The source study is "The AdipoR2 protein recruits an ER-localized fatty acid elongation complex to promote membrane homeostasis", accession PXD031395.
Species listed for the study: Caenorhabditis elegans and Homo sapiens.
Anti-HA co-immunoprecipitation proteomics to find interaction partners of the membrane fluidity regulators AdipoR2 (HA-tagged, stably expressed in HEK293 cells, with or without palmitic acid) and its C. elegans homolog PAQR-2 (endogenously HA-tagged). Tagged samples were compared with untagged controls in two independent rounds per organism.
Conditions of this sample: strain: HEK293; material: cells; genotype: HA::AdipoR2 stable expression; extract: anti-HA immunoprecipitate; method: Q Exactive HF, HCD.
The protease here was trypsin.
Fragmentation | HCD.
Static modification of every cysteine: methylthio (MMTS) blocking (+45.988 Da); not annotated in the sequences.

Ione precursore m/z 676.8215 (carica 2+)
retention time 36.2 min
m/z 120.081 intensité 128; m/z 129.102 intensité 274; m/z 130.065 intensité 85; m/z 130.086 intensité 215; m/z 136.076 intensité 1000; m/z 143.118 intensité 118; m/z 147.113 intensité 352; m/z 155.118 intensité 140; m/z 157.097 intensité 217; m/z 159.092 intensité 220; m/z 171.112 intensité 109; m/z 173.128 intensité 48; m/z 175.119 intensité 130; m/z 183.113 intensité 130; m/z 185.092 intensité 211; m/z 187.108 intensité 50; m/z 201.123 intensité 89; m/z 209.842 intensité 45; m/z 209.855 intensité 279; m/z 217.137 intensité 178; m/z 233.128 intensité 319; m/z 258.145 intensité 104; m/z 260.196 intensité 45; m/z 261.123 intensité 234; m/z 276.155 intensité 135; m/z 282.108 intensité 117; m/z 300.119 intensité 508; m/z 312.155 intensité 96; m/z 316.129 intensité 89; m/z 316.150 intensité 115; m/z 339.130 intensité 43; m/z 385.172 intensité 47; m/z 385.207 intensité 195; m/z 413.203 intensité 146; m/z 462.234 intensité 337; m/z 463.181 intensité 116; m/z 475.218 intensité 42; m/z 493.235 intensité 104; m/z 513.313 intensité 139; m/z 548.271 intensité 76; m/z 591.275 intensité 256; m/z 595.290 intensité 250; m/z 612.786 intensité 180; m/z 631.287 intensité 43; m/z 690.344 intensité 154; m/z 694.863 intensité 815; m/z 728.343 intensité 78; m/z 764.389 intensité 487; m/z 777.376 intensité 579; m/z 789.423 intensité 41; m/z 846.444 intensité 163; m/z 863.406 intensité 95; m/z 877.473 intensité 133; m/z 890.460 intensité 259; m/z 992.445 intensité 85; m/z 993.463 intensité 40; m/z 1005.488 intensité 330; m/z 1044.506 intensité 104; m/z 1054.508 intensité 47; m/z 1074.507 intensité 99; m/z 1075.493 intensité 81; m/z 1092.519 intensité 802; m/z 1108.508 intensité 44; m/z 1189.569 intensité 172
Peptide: YPSDISVEWEK (prob. 99%)
Intensity explained: 65%
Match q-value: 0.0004
Measured neutral mass: 1351.628 Da
Cleavage: one end was not made by the enzyme
Order not fixed by the main ion series: none
Assignments:
129.102 → y1-H2O
130.086 → y1-NH3
136.076 → Imm-Y
147.113 → y1
157.097 → PS-CO internal
159.092 → Imm-W
173.128 → IS-CO internal
183.113 → IS-H2O internal
185.092 → PS internal
187.108 → SV internal
201.123 → IS internal
233.128 → a2
258.145 → y2-H2O
261.123 → b2
276.155 → y2
282.108 → PSD-H2O internal
300.119 → PSD internal
316.129 → EW internal
316.150 → SDI internal
413.203 → PSDI internal
462.234 → y3
463.181 → b4
591.275 → y4
595.290 → y10++
690.344 → y5
777.376 → y6
890.460 → y7
1005.488 → y8
1074.507 → y9-H2O
1075.493 → y9-NH3
1092.519 → y9
1189.569 → y10